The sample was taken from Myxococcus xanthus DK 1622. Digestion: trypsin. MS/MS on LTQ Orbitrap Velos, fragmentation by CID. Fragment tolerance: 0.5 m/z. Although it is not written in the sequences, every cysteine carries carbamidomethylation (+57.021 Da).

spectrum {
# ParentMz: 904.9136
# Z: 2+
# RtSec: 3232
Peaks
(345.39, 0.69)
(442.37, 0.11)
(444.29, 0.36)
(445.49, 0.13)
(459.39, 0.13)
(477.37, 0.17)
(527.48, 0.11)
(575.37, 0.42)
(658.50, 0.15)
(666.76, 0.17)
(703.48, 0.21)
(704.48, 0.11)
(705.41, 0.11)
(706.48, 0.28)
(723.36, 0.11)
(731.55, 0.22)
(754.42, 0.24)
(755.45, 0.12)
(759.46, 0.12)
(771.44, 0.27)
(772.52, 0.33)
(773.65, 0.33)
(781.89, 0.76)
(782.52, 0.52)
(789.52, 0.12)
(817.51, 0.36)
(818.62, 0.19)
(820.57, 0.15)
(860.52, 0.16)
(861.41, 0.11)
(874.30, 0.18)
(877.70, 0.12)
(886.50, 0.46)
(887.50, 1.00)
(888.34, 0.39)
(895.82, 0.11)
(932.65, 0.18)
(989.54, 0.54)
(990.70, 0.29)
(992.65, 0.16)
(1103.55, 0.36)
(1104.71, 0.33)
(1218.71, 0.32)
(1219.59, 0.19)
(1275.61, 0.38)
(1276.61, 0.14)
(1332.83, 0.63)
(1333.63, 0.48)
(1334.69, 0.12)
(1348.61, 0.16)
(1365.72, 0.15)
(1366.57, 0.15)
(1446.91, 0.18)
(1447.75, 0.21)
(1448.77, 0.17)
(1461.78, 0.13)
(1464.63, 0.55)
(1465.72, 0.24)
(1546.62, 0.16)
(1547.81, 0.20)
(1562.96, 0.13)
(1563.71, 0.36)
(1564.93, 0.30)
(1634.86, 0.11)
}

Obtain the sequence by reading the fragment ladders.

The 2+ precursor ion, m/z 904.9136, has neutral mass 1807.813 Da.

y ions: C-terminus first, starting mass water plus a proton (19.018):
y 345.39: +326.37 = maybe Y + Y
y 444.29: +98.90 = V
y 575.37: +131.08 = M
y 703.48: +128.11 = K/Q
y 817.51: +114.03 = N
y 932.65: +115.14 = D
y 989.54: +56.89 = G
y 1103.55: +114.01 = N
y 1218.71: +115.16 = D
y 1275.61: +56.90 = G
y 1332.83: +57.22 = G
y 1461.78: +128.95 = E
Difference between MH+ and the last y ion: 347.04 = residues not identified by this step

b ladder, read from the N-terminal end, beginning with a proton (1.007):
b 477.37: +476.36 = residues not identified by this step
b 706.48: +229.11 = possibly D + N, or K/Q + T
b 1365.72: +659.24 = residues not identified by this step
b 1464.63: +98.91 = V
b 1563.71: +99.08 = V
b 1634.86: +71.15 = A
Spacing between the final b ion and MH+ minus water: 155.95 = R

Result: {347.04}EGGDNGDN(K/Q)MVVAR, incomplete where a mass is shown.

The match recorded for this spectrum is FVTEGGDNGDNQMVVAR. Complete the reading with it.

FVT accounts for the 347.04 gap (calc. 347.185).
The peptide's calculated mass is 1807.816 Da.

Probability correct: 0.99
What each peak is:
y(3) 345.39
y(4) 444.29
y(4) 13C 445.49
b(4)-H2O 459.39
b(4) 477.37
y(5) 575.37
y(13)^2 666.76
y(6) 703.48
y(6) 13C 704.48
b(7) 706.48
y(14)^2 731.55
y(15)^2 781.89
y(7) 817.51
y(7) 13C 818.62
parent-H2O^2 895.82
y(8) 932.65
y(9) 989.54
y(9) 13C 990.70
y(10) 1103.55
y(11) 1218.71
y(11) 13C 1219.59
y(12) 1275.61
y(12) 13C 1276.61
y(13) 1332.83
y(13) 13C 1333.63
b(13)-NH3 1348.61
b(13) 1365.72
b(13) 13C 1366.57
y(14) 1461.78
b(14) 1464.63
b(14) 13C 1465.72
b(15)-NH3 1546.62
b(15) 1563.71
b(16) 1634.86